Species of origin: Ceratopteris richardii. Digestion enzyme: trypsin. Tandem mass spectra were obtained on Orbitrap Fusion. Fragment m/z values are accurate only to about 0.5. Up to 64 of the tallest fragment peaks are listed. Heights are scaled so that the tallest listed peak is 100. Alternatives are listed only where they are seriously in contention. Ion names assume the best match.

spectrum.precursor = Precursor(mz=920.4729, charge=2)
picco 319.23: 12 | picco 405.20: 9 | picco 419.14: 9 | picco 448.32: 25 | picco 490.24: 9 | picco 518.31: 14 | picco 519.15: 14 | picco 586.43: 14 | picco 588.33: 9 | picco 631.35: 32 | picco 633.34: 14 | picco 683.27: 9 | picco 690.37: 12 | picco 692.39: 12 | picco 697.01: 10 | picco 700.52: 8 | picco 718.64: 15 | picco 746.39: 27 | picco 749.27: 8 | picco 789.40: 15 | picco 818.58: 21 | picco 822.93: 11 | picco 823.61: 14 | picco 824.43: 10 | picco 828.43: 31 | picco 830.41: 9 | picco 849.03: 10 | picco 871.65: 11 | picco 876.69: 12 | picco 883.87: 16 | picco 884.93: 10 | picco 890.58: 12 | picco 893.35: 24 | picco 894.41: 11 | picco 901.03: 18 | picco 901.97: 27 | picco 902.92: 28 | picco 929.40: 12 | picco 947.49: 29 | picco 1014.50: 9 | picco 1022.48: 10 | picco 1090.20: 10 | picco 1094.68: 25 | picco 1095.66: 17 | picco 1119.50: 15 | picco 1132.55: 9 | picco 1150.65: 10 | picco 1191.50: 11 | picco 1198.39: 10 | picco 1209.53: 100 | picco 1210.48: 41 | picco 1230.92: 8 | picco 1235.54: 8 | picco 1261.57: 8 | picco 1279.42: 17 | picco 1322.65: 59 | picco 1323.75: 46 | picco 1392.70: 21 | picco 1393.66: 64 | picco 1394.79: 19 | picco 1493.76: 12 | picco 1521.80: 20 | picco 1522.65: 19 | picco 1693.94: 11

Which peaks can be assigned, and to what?
mz,ion
319.23,y3 +TAK
448.32,y4 +E
690.37,y6 +EL
947.49,y8 +EQ
1094.68,y9 +F
1209.53,y10 +D
1322.65,y11 +L
1393.66,y12 +A
828.43,y14++ +YV
518.31,b5
631.35,b6 +L
746.39,b7 +D
893.35,b8 +F
1022.48,b9 +E
1150.65,b10 +Q
1392.70,b12 +EL
1521.80,b13 +E
1693.94,b15 +TA
1132.55,b10-H2O
1261.57,b11-H2O
490.24,a5
1493.76,a13
894.41,b8 iso1
1095.66,y9 iso1
1210.48,y10 iso1
1323.75,y11 iso1
1394.79,y12 iso1
1522.65,b13 iso1

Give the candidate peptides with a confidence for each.
LAYVALDFEQELETAK
Est. probability: 0.99

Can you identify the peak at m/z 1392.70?
m/z 1392.70: b12, the first 12 residues (LAYVALDFEQEL), charge 1+.

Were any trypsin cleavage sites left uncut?
None.

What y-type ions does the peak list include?
y3, y4, y6, y8, y9, y10, y11, y12 and y14.